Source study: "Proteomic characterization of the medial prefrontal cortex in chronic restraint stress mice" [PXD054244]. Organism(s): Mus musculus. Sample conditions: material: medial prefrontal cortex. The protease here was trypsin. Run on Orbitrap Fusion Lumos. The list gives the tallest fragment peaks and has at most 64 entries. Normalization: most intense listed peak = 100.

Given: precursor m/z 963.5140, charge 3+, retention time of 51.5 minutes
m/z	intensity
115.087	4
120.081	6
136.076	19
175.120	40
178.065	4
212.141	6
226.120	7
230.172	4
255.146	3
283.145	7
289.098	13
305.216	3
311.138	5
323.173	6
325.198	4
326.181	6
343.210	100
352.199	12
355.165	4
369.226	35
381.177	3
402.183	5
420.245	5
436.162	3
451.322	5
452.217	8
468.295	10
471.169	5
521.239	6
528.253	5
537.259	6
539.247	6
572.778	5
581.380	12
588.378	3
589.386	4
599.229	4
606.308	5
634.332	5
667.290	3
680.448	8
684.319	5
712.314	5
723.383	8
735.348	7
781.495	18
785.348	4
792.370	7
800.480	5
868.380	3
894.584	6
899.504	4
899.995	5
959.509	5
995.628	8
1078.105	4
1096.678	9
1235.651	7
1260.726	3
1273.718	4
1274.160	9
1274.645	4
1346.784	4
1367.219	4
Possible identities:
1. [TMTpro]-DGEEGPTTALTFLYLPRPPADPAR (90%)
Mods: a TMTpro tag on the N-terminus
Elemental formula: C124[13C]7H203N31[15N]2O40
Monoisotopic mass: 2887.5041 Da
Intensity explained: 45%
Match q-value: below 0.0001
Taxon: Mus musculus
Order not shown by the fragments: G2-E3, P6-T8, A9-R17, P18-D21, P22-A23
Labelled peaks:
115.087	4	?
120.081	6	imm(F)
136.076	19	imm(Y)
175.120	40	y1
178.065	4	?
212.141	6	?
226.120	7	?
230.172	4	?
255.146	3	?
283.145	7	?
289.098	13	?
305.216	3	tag ion
311.138	5	?
323.173	6	?
325.198	4	y3-H2O
326.181	6	y3-NH3
343.210	100	y3
352.199	12	?
355.165	4	internal-ADPA
369.226	35	?
381.177	3	internal-PPAD
402.183	5	?
420.245	5	b1
436.162	3	?
451.322	5	?
452.217	8	internal-PADPA
468.295	10	?
471.169	5	?
521.239	6	?
528.253	5	?
537.259	6	?
539.247	6	?
572.778	5	?
581.380	12	?
588.378	3	?
589.386	4	?
599.229	4	?
606.308	5	b3
634.332	5	internal-PRPPAD
667.290	3	?
680.448	8	?
684.319	5	?
712.314	5	?
723.383	8	y7
735.348	7	b4
781.495	18	?
785.348	4	?
792.370	7	b5
800.480	5	?
868.380	3	?
894.584	6	?
899.504	4	y16++
899.995	5	?
959.509	5	y9-NH3
995.628	8	?
1078.105	4	?
1096.678	9	?
1235.651	7	y11-NH3
1260.726	3	?
1273.718	4	?
1274.160	9	?
1274.645	4	?
1346.784	4	?
1367.219	4	?